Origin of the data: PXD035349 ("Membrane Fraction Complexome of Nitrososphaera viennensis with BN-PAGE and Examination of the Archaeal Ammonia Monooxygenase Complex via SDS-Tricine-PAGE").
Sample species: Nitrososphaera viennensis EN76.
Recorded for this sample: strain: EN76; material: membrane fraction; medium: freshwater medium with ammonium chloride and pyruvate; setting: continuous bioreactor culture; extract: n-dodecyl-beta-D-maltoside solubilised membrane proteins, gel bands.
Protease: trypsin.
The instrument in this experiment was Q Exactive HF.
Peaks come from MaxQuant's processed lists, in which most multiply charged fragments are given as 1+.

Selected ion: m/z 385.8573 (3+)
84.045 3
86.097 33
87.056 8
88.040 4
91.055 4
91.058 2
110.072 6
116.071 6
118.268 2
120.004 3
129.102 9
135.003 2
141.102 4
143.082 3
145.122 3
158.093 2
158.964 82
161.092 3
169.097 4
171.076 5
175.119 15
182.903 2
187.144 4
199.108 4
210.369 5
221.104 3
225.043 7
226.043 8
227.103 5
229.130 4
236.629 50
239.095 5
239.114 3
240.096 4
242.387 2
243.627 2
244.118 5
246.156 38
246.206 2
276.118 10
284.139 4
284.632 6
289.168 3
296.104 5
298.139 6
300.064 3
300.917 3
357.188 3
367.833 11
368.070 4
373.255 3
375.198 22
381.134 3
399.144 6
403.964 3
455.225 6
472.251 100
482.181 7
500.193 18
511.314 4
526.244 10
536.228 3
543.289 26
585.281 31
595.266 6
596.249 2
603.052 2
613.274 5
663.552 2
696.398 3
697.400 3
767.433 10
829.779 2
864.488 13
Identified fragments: y1 = 175.119 | y2 = 246.156 | y3 = 375.198 | y4 = 472.251 | y4++ = 236.629 | y5 = 543.289 | b3 = 399.144 | b4 = 500.193 | b5 = 613.274 | y1-NH3 = 158.093 | y2-NH3 = 229.130 | y3-H2O = 357.188 | y4-NH3 = 455.225 | b3-H2O = 381.134 | b4-H2O = 482.181 | b5-H2O = 595.266 | b5-NH3 = 596.249 | b5-H2O++ = 298.139 | a1 = 87.056 | a5 = 585.281 | internal AP-CO = 141.102 | internal AP = 169.097 | internal PE-CO = 199.108 | internal HT-H2O = 221.104 | internal PE = 227.103 | internal HT = 239.114 | Imm-E-H2O = 84.045 | Imm-L/I = 86.097 | Imm-H = 110.072
Potential peptides: {"NM[Oxidation]HTIAPEAR": "98%"}
Mods: oxidation on M2 | Chemical formula: C47H78N16O16S | Monoisotopic mass: 1154.5502 Da | Precursor mass error: -0.1 ppm | Explained intensity: 60% | Cleavages seen: 7 of 9 | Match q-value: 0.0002 | Measured neutral mass: 1154.550 Da